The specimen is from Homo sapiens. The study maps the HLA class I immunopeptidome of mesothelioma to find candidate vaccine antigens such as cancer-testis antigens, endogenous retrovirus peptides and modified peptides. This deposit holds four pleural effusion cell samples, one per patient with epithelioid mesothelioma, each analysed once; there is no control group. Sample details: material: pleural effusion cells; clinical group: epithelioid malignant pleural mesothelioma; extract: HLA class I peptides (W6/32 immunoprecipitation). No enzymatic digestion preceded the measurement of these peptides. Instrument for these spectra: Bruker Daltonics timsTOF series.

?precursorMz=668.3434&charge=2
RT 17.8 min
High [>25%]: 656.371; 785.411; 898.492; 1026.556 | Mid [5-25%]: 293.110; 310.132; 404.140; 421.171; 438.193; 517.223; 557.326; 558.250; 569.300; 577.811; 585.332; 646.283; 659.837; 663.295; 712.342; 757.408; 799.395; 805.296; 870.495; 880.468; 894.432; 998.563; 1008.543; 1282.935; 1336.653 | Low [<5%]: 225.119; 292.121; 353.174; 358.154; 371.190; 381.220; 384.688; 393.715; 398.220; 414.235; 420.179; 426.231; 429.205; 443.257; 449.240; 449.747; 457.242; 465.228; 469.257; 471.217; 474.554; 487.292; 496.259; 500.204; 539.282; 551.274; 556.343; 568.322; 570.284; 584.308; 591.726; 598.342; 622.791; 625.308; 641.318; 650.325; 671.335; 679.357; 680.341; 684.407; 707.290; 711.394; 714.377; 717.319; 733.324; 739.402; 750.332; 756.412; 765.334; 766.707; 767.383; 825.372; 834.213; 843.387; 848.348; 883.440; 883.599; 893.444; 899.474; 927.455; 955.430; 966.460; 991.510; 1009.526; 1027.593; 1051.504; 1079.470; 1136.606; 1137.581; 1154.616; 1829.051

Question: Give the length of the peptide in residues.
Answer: 12 amino acid residues.

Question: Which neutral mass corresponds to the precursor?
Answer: The expression (m/z − 1.00728) × 2 evaluates to 1334.672 Da.

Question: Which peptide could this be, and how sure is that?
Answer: KVSQAAAELQQY
Certainty: high, 99%

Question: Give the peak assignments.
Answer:
| m/z | ion |
|---|---|
| 293.110 | y2-NH3 |
| 310.132 | y2 |
| 353.174 | internal ELQ-H2O |
| 371.190 | internal ELQ |
| 384.688 | b8-NH3 2+ |
| 420.179 | y3-H2O |
| 421.171 | y3-NH3 |
| 426.231 | b4-NH3 |
| 438.193 | y3 |
| 443.257 | b4 |
| 449.747 | b9 2+ |
| 551.274 | y4 |
| 568.322 | b6-NH3 |
| 569.300 | b11-NH3 2+ |
| 577.811 | b11 2+ |
| 585.332 | b6 |
| 656.371 | b7 |
| 659.837 | precursor-NH3 2+ |
| 663.295 | y5-NH3 |
| 680.341 | y5 |
| 757.408 | a8 |
| 767.383 | b8-H2O |
| 785.411 | b8 |
| 870.495 | a9 |
| 880.468 | b9-H2O |
| 893.444 | y8 |
| 898.492 | b9 |
| 998.563 | a10 |
| 1008.543 | b10-H2O |
| 1009.526 | b10-NH3 |
| 1026.556 | b10 |
| 1136.606 | b11-H2O |
| 1137.581 | b11-NH3 |
| 1154.616 | b11 |

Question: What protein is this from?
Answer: Guanine nucleotide-binding protein G(I)/G(S)/G(O) subunit gamma-10 (GNG10, P50151), residues 27 to 38.

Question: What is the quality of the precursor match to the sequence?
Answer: theoretical_mz=668.3488; error=-8.1 ppm.

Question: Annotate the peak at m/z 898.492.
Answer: The ion b9 accounts for m/z 898.492: the first 9 residues (KVSQAAAEL), charge 1+.